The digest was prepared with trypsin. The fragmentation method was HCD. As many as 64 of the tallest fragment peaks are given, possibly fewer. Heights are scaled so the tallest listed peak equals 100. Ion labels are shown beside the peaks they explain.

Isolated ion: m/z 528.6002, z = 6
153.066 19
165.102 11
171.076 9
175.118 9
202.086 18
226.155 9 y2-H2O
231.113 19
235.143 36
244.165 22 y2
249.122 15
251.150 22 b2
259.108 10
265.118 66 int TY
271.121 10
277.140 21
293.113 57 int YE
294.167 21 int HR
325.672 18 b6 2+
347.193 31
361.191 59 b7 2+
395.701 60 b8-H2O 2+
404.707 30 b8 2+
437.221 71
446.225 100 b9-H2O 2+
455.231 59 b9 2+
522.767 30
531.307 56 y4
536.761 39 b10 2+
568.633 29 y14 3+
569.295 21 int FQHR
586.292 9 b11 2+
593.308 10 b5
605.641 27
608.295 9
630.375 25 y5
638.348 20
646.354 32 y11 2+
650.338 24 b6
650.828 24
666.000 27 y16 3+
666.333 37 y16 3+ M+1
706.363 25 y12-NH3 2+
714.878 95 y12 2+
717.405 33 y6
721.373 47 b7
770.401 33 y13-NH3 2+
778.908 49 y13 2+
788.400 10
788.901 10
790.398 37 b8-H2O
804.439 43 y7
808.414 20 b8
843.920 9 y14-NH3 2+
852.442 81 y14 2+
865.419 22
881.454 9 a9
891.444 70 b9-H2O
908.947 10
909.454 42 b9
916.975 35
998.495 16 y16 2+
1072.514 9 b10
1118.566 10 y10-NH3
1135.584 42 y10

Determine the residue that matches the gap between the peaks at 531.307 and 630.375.
The spacing comes out at 99.068. That corresponds to valine (V), residue mass 99.068.

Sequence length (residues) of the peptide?
The peptide has 27 residues.

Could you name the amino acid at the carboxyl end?
The residue is lysine (K).

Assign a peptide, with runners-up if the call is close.
LHRDAGASTYVYEFQHRPSFSSVMRPK (99%)

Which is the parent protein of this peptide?
Carboxylic ester hydrolase (LOC100050685, A0A9L0SFT5), residues 422 to 448.